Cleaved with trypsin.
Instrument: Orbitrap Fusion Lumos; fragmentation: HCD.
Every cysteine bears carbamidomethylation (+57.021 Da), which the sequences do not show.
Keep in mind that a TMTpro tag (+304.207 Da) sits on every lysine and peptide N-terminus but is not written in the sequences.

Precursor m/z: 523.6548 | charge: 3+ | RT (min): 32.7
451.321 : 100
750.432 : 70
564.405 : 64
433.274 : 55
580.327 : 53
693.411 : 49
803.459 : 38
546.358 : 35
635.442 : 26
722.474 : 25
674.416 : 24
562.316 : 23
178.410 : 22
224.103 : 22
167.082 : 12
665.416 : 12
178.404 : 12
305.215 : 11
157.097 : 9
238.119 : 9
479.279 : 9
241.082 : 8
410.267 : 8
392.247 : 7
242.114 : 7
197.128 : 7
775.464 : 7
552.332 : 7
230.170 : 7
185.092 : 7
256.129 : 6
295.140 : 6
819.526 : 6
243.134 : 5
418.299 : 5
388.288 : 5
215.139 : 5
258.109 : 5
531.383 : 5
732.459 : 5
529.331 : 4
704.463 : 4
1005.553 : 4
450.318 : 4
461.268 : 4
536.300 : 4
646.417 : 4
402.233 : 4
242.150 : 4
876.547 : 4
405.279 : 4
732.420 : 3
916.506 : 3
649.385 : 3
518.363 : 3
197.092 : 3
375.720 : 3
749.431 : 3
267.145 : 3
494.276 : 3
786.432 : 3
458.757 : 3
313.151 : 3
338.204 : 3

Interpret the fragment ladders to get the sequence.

At charge 3+, a precursor m/z of 523.6548 gives a neutral mass of 1567.943 Da.

y ions in order from the C-terminus, measured from water plus a proton (19.018):
y1 451.321: +432.303 = K(+304.21)
y2 564.405: +113.084 = L/I
y3 635.442: +71.037 = A
y4 722.474: +87.032 = S
y5 819.526: +97.052 = P
y6 876.547: +57.021 = G
The gap from the last y ion to the whole peptide (MH+) is 692.40, which corresponds to a gap of unknown composition

b ladder from the N-terminus, baseline proton = 1.007:
b1 392.247: +391.240 = S with the terminal +304.21
b2 479.279: +87.032 = S
b3 580.327: +101.048 = T
b4 693.411: +113.084 = L/I
b5 750.432: +57.021 = G
b ion 1005.553: +255.121 = a gap of unknown composition
MH+ less water exceeds the last b ion by 545.39, corresponding to a mass that would fit K(+304.21) + L/I

The peptide SSTLGPSALK is the match, with a theoretical mass of 1567.943 Da. The ladders do not distinguish L from I.

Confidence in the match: 99%
Marked peaks: {"157.097": "internal PS-CO", "167.082": "internal PS-H2O", "185.092": "internal PS", "197.128": "internal TL-H2O", "215.139": "internal TL", "224.103": "internal GPS-H2O", "238.119": "internal PSA-H2O", "242.114": "internal GPS", "256.129": "internal PSA", "305.215": "cleaved tag", "313.151": "internal GPSA", "392.247": "b(1)", "410.267": "y(5) 2+", "451.321": "y(1)", "461.268": "b(2)-H2O", "479.279": "b(2)", "552.332": "a(3)", "562.316": "b(3)-H2O", "564.405": "y(2)", "580.327": "b(3)", "635.442": "y(3)", "665.416": "a(4)", "693.411": "b(4)", "704.463": "y(4)-H2O", "722.474": "y(4)", "732.420": "b(5)-H2O", "750.432": "b(5)", "819.526": "y(5)", "876.547": "y(6)", "916.506": "b(7)-H2O", "1005.553": "b(8)"}